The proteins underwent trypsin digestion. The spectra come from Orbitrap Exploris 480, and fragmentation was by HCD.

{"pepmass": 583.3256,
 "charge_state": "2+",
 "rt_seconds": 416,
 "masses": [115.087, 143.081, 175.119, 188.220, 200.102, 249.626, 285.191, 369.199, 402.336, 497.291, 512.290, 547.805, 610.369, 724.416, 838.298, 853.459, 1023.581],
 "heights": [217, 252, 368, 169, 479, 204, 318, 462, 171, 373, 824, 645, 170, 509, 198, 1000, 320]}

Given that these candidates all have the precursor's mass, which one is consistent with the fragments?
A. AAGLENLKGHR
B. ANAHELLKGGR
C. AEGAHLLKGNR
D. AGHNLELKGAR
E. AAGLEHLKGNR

The peptide is AAGLENLKGHR (A).

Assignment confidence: firm
Assignments:
- 115.087: a2
- 143.081: b2
- 175.119: y1
- 200.102: b3
- 369.199: y3
- 497.291: y4
- 512.290: y9 2+
- 547.805: y10 2+
- 610.369: y5
- 724.416: y6
- 853.459: y7
- 1023.581: y9